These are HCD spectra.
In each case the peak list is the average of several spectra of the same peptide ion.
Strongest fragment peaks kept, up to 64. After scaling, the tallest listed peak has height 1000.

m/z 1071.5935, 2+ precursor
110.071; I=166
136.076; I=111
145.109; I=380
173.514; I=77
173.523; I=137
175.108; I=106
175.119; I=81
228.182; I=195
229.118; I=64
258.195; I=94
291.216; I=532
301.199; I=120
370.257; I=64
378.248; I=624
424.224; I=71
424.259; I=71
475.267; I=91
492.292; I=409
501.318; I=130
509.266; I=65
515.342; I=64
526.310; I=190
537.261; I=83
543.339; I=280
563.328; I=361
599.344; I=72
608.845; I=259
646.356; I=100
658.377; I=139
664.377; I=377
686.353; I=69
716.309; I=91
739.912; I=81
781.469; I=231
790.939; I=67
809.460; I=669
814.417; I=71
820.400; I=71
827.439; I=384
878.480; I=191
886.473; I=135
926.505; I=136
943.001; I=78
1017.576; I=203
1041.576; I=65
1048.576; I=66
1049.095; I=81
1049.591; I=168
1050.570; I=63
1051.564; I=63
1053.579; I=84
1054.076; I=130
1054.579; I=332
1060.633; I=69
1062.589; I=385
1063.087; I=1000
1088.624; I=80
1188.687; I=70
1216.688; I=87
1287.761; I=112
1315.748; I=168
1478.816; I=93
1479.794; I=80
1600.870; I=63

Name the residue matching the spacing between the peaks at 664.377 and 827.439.
The gap comes to 163.062. The residue that fits is tyrosine (Y), residue mass 163.063.

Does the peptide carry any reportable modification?
The answer is yes: an iTRAQ 4-plex tag on the N-terminus and an iTRAQ 4-plex tag on K16.

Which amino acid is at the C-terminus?
Lysine [K].

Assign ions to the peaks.
y1 +K[iTRAQ4plex] (291.216); y2 +S (378.248); y3 +N (492.292); y4 +A (563.328); y5 +T (664.377); y6 +Y (827.439); y7 +V (926.505); y14++ (878.480); y15++ +E (943.001); b1 +[iTRAQ4plex]-L (258.195); b3 +ER (543.339); b8 (1088.624); b9 +Q (1216.688); b9++ (608.845); b10 +V (1315.748); b10++ (658.377); b11 +Y (1478.816); b11++ (739.912); y3-NH3 (475.267); b3-NH3 (526.310); a3 (515.342); a8 (1060.633); a9 (1188.687); a10 (1287.761); parent-H2O++ (1062.589); parent-NH3++ (1063.087); immonium Y (136.076); cleaved tag (145.109)

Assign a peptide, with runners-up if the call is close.
[iTRAQ4plex]-LERPFTSIQVYTANSK[iTRAQ4plex]
Posterior probability: 99%

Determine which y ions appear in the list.
y1, y2, y3, y4, y5, y6, y7, y14 and y15.

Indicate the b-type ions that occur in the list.
b1, b3, b8, b9, b10 and b11.